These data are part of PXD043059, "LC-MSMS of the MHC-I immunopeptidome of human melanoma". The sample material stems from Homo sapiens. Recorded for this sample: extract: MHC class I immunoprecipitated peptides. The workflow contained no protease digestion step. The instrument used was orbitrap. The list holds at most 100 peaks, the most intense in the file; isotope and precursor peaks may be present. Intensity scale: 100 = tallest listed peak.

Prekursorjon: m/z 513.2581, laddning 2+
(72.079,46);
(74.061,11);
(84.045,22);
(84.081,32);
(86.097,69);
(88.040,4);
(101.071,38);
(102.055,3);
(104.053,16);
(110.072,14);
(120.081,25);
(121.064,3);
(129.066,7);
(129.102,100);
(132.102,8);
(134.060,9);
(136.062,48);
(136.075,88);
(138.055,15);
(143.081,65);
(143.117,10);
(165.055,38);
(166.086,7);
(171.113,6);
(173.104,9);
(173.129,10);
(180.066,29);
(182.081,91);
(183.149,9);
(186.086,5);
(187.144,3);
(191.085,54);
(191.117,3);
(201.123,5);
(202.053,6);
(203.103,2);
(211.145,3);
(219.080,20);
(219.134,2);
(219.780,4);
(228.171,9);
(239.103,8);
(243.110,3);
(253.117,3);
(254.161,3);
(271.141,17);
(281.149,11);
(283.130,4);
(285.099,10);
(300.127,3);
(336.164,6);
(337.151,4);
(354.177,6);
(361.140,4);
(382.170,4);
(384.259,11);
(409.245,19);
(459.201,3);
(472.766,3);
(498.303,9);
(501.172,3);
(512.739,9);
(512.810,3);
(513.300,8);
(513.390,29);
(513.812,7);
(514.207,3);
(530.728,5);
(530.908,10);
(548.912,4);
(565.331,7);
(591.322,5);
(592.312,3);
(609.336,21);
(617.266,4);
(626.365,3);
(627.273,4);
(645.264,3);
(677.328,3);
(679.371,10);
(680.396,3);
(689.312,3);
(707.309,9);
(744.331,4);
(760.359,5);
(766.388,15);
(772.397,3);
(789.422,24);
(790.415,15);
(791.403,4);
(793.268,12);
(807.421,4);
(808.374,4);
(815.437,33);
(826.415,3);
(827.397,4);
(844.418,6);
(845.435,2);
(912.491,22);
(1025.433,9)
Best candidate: SMQNGVKVY [secure, 99%]
Mods: none
Chemical formula: C44H72N12O14S
Calculated monoisotopic mass: 1024.5012 Da
Precursor error: +0.5 ppm
Intensity explained: 37%
Bond coverage: 6 of 8
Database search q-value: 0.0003
Species: Homo sapiens
Measured neutral mass: 1024.502 Da
Ion assignments:
| m/z | ion |
|---|---|
| 182.081 | y1 |
| 281.149 | y2 |
| 409.245 | y3 |
| 565.331 | y5 |
| 679.371 | y6 |
| 807.421 | y7 |
| 219.080 | b2 |
| 617.266 | b6 |
| 844.418 | b8 |
| 790.415 | y7-NH3 |
| 501.172 | b5-NH3 |
| 826.415 | b8-H2O |
| 827.397 | b8-NH3 |
| 191.085 | a2 |
| 271.141 | NGV internal |
| 300.127 | QNG internal |
| 384.259 | GVKV internal |
| 72.079 | V immonium |
| 84.045 | Q-NH3 immonium |
| 84.081 | K-NH3 immonium |
| 101.071 | Q immonium |
| 104.053 | M immonium |
| 136.075 | Y immonium |